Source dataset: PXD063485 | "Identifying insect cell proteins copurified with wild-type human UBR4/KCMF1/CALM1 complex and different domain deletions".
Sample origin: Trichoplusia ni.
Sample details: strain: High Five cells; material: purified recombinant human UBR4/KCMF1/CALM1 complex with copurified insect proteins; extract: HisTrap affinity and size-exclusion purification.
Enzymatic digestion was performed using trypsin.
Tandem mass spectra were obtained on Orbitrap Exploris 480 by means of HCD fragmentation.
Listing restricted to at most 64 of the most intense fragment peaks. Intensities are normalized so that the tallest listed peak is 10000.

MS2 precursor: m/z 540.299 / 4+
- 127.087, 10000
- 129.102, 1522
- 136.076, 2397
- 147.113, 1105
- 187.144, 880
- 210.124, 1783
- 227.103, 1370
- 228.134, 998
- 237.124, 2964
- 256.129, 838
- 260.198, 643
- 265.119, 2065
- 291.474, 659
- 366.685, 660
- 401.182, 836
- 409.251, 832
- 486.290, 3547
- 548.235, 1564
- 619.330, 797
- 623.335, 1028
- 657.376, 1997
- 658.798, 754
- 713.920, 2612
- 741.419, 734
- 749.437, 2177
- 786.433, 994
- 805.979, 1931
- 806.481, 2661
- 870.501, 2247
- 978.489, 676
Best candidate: (+57.02)-PTYELALMLRAMPKPELK
Probability correct: 0.65
Other candidates: something unlisted 0.35
Peak identities: 127.087 [a1], 129.102 [y1-H2O], 136.076 [immonium Y], 147.113 [y1], 227.103 [internal PE], 228.134 [a2], 237.124 [internal TY-CO], 256.129 [b2], 260.198 [y2], 265.119 [internal TY], 401.182 [b3-H2O], 486.290 [y4], 548.235 [b4], 623.335 [b10++], 657.376 [y11++], 713.920 [y12++], 749.437 [y13++], 805.979 [y14++], 806.481 [y14++ iso1], 870.501 [y15++]